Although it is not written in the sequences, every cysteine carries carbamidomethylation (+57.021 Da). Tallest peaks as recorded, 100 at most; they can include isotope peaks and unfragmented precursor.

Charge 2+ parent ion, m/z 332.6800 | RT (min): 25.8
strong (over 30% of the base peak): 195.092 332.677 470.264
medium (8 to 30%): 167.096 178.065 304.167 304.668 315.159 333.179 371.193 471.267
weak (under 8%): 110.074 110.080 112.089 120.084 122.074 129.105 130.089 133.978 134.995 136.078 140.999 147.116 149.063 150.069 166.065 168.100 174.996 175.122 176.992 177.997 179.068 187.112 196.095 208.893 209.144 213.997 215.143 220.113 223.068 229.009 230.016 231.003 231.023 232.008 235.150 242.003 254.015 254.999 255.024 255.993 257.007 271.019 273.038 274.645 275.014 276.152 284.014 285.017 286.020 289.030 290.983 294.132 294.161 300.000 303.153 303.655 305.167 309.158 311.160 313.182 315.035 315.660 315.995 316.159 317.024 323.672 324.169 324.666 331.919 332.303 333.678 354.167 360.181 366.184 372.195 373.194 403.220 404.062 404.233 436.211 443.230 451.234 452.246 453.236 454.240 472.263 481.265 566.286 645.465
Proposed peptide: HGVSHK (0.45)
Matched peaks: 110.07 -> imm(H) | 294.16 -> b3 | 323.67 -> prec-18^2 | 324.17 -> prec-17^2 | 332.68 -> prec^2 | 333.18 -> prec^2 iso1 | 333.68 -> prec^2 iso2 | 470.26 -> y4 | 471.27 -> y4 iso1

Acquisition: Sample organism: Homo sapiens. The digest was prepared with trypsin. The method of fragmentation was HCD.